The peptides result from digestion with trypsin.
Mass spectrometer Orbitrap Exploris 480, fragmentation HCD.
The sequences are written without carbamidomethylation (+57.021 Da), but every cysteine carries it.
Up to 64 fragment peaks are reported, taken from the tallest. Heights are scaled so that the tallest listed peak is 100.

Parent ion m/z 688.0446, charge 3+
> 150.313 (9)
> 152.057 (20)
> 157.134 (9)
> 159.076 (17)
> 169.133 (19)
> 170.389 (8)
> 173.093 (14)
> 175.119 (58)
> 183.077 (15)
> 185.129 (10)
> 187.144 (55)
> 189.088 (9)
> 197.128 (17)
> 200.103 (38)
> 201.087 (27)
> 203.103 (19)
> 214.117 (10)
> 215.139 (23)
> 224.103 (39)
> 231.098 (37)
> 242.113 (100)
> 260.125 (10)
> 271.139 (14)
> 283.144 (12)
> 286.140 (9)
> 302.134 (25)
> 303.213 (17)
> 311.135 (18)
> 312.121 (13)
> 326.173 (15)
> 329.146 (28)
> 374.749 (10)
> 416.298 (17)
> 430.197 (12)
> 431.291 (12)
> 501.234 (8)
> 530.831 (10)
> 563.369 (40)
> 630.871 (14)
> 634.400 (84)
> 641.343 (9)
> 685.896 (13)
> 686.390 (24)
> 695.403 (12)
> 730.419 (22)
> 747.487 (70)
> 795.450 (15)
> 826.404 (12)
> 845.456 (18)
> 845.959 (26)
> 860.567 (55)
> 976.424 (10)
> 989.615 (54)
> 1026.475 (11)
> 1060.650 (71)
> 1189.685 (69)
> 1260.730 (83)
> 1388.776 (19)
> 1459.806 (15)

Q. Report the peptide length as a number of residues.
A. Its length is 19 residues.

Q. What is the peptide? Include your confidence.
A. ASTLTEAQAEAELLAFLKR
Confidence in the match: 99%
Runners-up: none close

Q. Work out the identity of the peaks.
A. y1 (175.119); y2 (303.213); y3 (416.298); y4 (563.369); y5 (634.400); y6 (747.487); y7 (860.567); y8 (989.615); y9 (1060.650); y9^2 (530.831); y10 (1189.685); y11 (1260.730); y11^2 (630.871); y12 (1388.776); y13 (1459.806); y13^2 (730.419); y15^2 (845.456); b2 (159.076); b3 (260.125); y12-H2O^2 (685.896); y12-NH3^2 (686.390); b3-H2O (242.113); int. LA-CO (157.134); int. EA-CO (173.093); int. EA-H2O (183.077); int. LA (185.129); int. TL-CO (187.144); int. ST (189.088); int. TL-H2O (197.128); int. AQ (200.103); int. EA (201.087); int. TE-CO (203.103); int. TL (215.139); int. TE (231.098); int. AQA (271.139); int. TEA (302.134); int. EAQ-H2O (311.135); int. EAQ (329.146); y15^2+i (845.959)

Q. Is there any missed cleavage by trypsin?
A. The sequence shows 1: after K18.

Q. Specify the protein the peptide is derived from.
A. Oligoribonuclease (orn, Q1LK75), residues 84 to 102.